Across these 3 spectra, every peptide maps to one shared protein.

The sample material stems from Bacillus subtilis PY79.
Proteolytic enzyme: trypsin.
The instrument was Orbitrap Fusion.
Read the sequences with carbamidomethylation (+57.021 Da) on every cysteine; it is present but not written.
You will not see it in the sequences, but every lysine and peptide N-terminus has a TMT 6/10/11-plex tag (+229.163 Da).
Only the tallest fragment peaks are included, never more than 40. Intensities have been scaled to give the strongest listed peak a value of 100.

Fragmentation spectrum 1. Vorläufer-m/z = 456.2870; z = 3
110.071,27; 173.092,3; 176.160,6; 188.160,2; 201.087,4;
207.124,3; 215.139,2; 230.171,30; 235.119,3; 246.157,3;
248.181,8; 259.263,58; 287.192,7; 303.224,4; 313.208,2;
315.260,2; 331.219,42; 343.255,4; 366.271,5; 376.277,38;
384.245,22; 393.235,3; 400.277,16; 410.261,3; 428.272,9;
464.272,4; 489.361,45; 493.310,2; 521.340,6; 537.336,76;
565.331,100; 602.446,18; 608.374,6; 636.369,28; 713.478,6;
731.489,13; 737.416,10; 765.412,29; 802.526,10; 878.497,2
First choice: TPHAEILK
ID confidence: secure, 99%
Explained peaks:
110.071,27 = immonium H; 173.092,3 = int. AE-CO; 176.160,6 = unknown; 188.160,2 = unknown; 201.087,4 = int. AE;
207.124,3 = int. PH-CO; 215.139,2 = unknown; 230.171,30 = tag ion; 235.119,3 = int. PH; 246.157,3 = unknown;
248.181,8 = unknown; 259.263,58 = unknown; 287.192,7 = unknown; 303.224,4 = a1; 313.208,2 = unknown;
315.260,2 = unknown; 331.219,42 = b1; 343.255,4 = unknown; 366.271,5 = unknown; 376.277,38 = y1;
384.245,22 = unknown; 393.235,3 = unknown; 400.277,16 = a2; 410.261,3 = b2-H2O; 428.272,9 = b2;
464.272,4 = unknown; 489.361,45 = y2; 493.310,2 = unknown; 521.340,6 = unknown; 537.336,76 = a3;
565.331,100 = b3; 602.446,18 = y3; 608.374,6 = a4; 636.369,28 = b4; 713.478,6 = y4-H2O;
731.489,13 = y4; 737.416,10 = a5; 765.412,29 = b5; 802.526,10 = y5; 878.497,2 = b6

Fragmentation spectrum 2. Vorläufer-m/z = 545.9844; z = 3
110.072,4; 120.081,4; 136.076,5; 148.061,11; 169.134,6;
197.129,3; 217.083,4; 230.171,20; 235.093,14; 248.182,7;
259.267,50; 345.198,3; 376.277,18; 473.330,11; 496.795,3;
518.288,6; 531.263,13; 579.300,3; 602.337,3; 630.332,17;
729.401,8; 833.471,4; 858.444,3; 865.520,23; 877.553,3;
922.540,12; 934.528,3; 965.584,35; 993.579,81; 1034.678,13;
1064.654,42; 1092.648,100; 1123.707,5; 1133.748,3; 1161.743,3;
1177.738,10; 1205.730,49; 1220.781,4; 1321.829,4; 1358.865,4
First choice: KYDGAVLPVSE
ID confidence: secure, 99%
Explained peaks:
110.072,4 = unknown; 120.081,4 = unknown; 136.076,5 = immonium Y; 148.061,11 = y1; 169.134,6 = int. PV-CO;
197.129,3 = int. PV; 217.083,4 = y2-H2O; 230.171,20 = tag ion; 235.093,14 = y2; 248.182,7 = unknown;
259.267,50 = unknown; 345.198,3 = unknown; 376.277,18 = unknown; 473.330,11 = unknown; 496.795,3 = unknown;
518.288,6 = unknown; 531.263,13 = unknown; 579.300,3 = unknown; 602.337,3 = unknown; 630.332,17 = unknown;
729.401,8 = unknown; 833.471,4 = unknown; 858.444,3 = unknown; 865.520,23 = b3; 877.553,3 = unknown;
922.540,12 = b4; 934.528,3 = unknown; 965.584,35 = a5; 993.579,81 = b5; 1034.678,13 = unknown;
1064.654,42 = a6; 1092.648,100 = b6; 1123.707,5 = unknown; 1133.748,3 = unknown; 1161.743,3 = unknown;
1177.738,10 = a7; 1205.730,49 = b7; 1220.781,4 = unknown; 1321.829,4 = unknown; 1358.865,4 = unknown

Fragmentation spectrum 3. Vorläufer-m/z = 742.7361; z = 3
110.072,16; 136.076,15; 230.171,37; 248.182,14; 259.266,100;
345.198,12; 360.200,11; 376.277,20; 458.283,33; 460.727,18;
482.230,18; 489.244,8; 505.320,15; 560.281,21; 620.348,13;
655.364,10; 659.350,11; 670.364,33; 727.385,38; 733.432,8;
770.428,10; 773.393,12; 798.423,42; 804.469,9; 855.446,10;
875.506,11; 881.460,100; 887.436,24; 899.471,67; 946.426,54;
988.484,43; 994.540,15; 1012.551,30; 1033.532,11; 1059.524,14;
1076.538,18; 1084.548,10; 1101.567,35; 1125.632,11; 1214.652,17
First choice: DLPDGATIILTNNVAEQGR
ID confidence: secure, 99%
Explained peaks:
110.072,16 = unknown; 136.076,15 = unknown; 230.171,37 = tag ion; 248.182,14 = unknown; 259.266,100 = unknown;
345.198,12 = b1; 360.200,11 = y3; 376.277,20 = unknown; 458.283,33 = b2; 460.727,18 = unknown;
482.230,18 = unknown; 489.244,8 = y4; 505.320,15 = unknown; 560.281,21 = y5; 620.348,13 = unknown;
655.364,10 = y12-H2O++; 659.350,11 = y6; 670.364,33 = b4; 727.385,38 = b5; 733.432,8 = unknown;
770.428,10 = a6; 773.393,12 = y7; 798.423,42 = b6; 804.469,9 = unknown; 855.446,10 = unknown;
875.506,11 = unknown; 881.460,100 = b7-H2O; 887.436,24 = y8; 899.471,67 = b7; 946.426,54 = unknown;
988.484,43 = y9; 994.540,15 = b8-H2O; 1012.551,30 = b8; 1033.532,11 = unknown; 1059.524,14 = unknown;
1076.538,18 = unknown; 1084.548,10 = y10-NH3; 1101.567,35 = y10; 1125.632,11 = b9; 1214.652,17 = y11

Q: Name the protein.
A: Methionine-binding lipoprotein MetQ (metQ, O32167).

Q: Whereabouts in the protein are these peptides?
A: TPHAEILK (40-47), DLPDGATIILTNNVAEQGR (126-144), KYDGAVLPVSE (264-274).

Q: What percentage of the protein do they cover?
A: They account for 38 of the protein's 274 residues (14%).